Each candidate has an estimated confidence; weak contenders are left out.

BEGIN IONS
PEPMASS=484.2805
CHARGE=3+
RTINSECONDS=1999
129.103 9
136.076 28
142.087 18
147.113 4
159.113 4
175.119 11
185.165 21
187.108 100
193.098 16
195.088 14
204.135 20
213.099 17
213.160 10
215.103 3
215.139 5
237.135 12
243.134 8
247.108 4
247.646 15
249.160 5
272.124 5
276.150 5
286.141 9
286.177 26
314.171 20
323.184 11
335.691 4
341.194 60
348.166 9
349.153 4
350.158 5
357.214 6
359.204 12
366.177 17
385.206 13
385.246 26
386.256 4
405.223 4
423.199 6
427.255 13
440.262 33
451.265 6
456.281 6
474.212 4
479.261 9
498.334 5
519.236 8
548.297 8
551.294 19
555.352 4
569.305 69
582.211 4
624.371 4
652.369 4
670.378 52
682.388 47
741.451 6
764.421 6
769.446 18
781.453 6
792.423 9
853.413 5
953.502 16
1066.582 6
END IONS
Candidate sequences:
- VK[Carboxymethyl]VLGDVIEVHGK (70%)
- none of these (30%)
Measured neutral mass: 1449.820 Da
Annotation: 147.113 y1, 204.135 y2, 341.194 y3, 440.262 y4, 569.305 y5, 682.388 y6, 781.453 y7, 953.502 y9, 1066.582 y10, 286.177 b2, 385.246 b3, 498.334 b4, 555.352 b5, 670.378 b6, 335.691 b6^2+, 769.446 b7, 129.103 y1-H2O, 187.108 y2-NH3, 323.184 y3-H2O, 551.294 y5-H2O, 276.150 y5-H2O^2+, 652.369 b6-H2O, 741.451 a7, 185.165 int. VL-CO, 195.088 int. HG, 213.160 int. VL, 215.103 int. DV, 215.139 int. IE-CO, 237.135 int. VH, 243.134 int. IE, 272.124 int. GDV, 286.141 int. LGD, 348.166 int. EVH-H2O, 366.177 int. EVH, 385.206 int. VLGD, 423.199 int. EVHG, 456.281 int. K[Carboxymethyl]VLG, 479.261 int. IEVH

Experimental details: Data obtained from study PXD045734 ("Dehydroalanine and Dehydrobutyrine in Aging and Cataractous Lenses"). Origin (species): Homo sapiens. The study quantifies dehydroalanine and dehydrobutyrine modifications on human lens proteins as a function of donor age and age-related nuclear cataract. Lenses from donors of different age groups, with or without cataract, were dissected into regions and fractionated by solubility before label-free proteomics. Sample details: material: lens fiber cells; extract: urea-insoluble fraction. The sample was digested using trypsin. The fragmentation method was HCD, and the measurements were made on Q Exactive.